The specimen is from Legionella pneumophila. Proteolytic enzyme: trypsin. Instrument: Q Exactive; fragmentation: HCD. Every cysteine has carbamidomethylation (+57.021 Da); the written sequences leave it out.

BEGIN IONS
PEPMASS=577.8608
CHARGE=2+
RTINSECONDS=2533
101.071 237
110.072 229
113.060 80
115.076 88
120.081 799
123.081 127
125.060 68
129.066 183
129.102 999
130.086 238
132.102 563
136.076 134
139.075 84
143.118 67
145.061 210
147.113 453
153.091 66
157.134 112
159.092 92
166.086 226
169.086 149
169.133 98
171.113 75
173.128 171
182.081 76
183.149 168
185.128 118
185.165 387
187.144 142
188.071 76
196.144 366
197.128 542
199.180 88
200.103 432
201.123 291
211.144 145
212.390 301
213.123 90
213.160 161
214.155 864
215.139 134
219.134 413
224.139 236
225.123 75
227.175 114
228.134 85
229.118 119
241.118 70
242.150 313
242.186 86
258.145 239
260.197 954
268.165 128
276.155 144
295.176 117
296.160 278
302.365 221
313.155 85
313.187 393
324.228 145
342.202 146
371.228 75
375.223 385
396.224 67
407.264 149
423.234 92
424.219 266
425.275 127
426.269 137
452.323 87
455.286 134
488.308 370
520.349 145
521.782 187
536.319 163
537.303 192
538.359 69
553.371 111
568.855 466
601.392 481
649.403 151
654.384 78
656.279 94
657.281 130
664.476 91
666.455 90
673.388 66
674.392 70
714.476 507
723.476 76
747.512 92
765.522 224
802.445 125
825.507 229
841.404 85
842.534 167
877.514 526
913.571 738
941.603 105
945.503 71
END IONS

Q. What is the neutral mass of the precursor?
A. 1153.707 Da, obtained as 2 × (m/z − 1.00728).

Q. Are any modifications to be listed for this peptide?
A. No, none.

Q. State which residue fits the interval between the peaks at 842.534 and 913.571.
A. The spacing of 71.037 matches alanine (A), whose residue mass is 71.037.

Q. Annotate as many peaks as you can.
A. {"101.071": "a(1)+", "129.102": "y(1)-H2O+", "130.086": "y(1)-NH3+", "147.113": "y(1)+", "157.134": "internal IA-CO", "185.128": "internal IA", "199.180": "internal LL-CO", "200.103": "internal AQ", "201.123": "internal ID-CO", "214.155": "a(2)+", "224.139": "b(2)-H2O+", "225.123": "b(2)-NH3+", "227.175": "internal LL", "229.118": "internal ID", "242.150": "b(2)+", "242.186": "y(2)-H2O+", "260.197": "y(2)+", "295.176": "b(3)-H2O+", "296.160": "b(3)-NH3+", "313.187": "b(3)+", "342.202": "internal LID", "375.223": "y(3)+", "423.234": "b(4)-H2O+", "424.219": "b(4)-NH3+", "426.269": "internal IAQL", "455.286": "internal LLID", "488.308": "y(4)+", "536.319": "b(5)-H2O+", "537.303": "b(5)-NH3+", "568.855": "prec-H2O++", "601.392": "y(5)+", "649.403": "b(6)-H2O+", "714.476": "y(6)+", "825.507": "y(7)-NH3+", "842.534": "y(7)+", "877.514": "b(8)-H2O+", "913.571": "y(8)+"}

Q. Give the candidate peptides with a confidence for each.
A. QIAQLLIDLK
Conf.: high, 99%
Next best: none

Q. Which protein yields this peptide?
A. Dot/Icm T4SS effector RavI (ravI, A0AAN5T140), residues 110 to 119; the same sequence is also encoded elsewhere (other genes: 2).

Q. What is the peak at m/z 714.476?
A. The identity of the m/z 714.476 peak is y(6)+: the last 6 residues (LLIDLK), charge 1+.

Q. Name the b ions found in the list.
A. b2 and b3.

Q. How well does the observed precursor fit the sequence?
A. Expected m/z 577.8608; deviation 0.0 ppm.